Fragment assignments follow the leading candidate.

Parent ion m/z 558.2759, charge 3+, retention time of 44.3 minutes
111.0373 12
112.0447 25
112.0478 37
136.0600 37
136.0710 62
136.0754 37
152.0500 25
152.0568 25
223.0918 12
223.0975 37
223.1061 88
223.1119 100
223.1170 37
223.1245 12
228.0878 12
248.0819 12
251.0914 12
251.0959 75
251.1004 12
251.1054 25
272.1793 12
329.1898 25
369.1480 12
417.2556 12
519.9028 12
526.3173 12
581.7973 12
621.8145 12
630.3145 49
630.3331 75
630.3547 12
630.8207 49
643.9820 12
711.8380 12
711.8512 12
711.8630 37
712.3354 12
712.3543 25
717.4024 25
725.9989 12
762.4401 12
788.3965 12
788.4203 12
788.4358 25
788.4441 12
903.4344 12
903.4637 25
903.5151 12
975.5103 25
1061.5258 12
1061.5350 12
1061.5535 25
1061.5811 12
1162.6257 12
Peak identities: Imm-Y 136.0754 | a2 223.1061 | b2 251.1004 | y3 417.2556 | y11^2 581.7973 | y12-NH3^2 621.8145 | y12^2 630.3145 | y12^2 M+1 630.8207 | y13^2 711.8512 | y6 717.4024 | y7 788.4358 | y8 903.4637 | y10 1061.5350
Call: SYYPTSADASNVNKR
Match confidence: 0.99
Monoisotopic mass: 1671.7853 Da; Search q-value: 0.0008; Taxon: Chlamydomonas reinhardtii; Stretches of unproven order: S1-Y2, S6-A7, S10-V12, N13-R15

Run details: Organism of origin: Chlamydomonas reinhardtii. The protease here was trypsin. Measured on TripleTOF 5600.